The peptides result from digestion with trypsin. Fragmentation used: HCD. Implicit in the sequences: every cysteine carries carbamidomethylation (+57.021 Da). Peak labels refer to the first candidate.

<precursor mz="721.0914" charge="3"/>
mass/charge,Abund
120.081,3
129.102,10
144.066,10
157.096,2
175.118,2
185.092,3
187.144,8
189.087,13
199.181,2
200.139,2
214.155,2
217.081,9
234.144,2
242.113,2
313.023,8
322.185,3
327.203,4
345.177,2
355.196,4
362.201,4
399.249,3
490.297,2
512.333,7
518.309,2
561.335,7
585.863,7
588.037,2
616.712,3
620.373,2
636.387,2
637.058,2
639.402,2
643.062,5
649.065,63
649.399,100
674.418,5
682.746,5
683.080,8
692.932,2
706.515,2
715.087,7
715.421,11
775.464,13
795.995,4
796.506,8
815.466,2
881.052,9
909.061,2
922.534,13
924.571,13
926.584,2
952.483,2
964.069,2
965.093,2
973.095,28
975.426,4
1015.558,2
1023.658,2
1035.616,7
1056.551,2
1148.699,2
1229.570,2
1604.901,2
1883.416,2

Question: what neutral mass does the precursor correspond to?
The calculation (m/z − 1.00728) × 3 returns 2160.252 Da.

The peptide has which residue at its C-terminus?
It is lysine (K).

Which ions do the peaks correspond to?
[(120.081, "F immonium"), (129.102, "y1-H2O+"), (189.087, "a2+"), (217.081, "b2+"), (234.144, "y2+"), (242.113, "internal PSG"), (345.177, "y3-NH3+"), (355.196, "internal PSGI"), (362.201, "y3+"), (490.297, "y4+"), (518.309, "y9++"), (561.335, "y5+"), (616.712, "y17+++"), (620.373, "b12++"), (649.065, "y18+++"), (649.399, "y18+++ isotope"), (674.418, "y6+"), (682.746, "y19+++"), (683.080, "y19+++ isotope"), (715.087, "precursor-H2O+++"), (715.421, "precursor-NH3+++"), (775.464, "y7+"), (795.995, "y14++"), (881.052, "y16++"), (922.534, "y8+"), (924.571, "y17++"), (973.095, "y18++"), (1035.616, "y9+"), (1148.699, "y10+")]

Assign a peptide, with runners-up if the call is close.
1) DTPSGISKVKILFTLAKQSK [99%]